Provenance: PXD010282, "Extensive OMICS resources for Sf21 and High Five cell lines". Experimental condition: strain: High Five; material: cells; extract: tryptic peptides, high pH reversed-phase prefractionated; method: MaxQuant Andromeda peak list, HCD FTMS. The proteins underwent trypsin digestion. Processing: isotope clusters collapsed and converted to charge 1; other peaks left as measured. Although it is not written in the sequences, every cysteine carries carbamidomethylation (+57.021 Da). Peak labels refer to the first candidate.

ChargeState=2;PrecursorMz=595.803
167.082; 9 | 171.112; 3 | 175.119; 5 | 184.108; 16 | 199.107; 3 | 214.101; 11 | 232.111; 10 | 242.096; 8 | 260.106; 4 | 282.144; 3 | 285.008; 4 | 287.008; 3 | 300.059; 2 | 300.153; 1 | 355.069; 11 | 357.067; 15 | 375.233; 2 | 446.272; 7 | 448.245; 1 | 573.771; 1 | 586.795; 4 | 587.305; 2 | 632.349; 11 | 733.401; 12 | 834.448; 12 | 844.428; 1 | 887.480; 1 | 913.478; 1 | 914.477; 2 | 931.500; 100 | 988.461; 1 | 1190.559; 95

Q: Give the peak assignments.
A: 171.11 = internal AV, 175.12 = y1, 199.11 = internal PT, 232.11 = a2, 242.10 = b2-18, 260.11 = b2, 282.14 = internal PTT-18, 300.15 = internal PTT, 375.23 = y3, 446.27 = y4, 586.80 = prec-18^2+, 632.35 = y5, 733.40 = y6, 834.45 = y7, 914.48 = y8-17, 931.50 = y8

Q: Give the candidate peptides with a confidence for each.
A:
  QMPTTWAVTR (confidence 99%)

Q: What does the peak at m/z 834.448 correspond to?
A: Identity of m/z 834.448: y7 - the last 7 residues (TTWAVTR), charge 1+.

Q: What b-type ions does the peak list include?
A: b2.

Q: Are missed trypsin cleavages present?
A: It has none.

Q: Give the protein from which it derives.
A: Mitochondrial 2-oxodicarboxylate carrier (LOC113503840, A0A7E5WLY0, Trichoplusia ni), residues 150 to 159.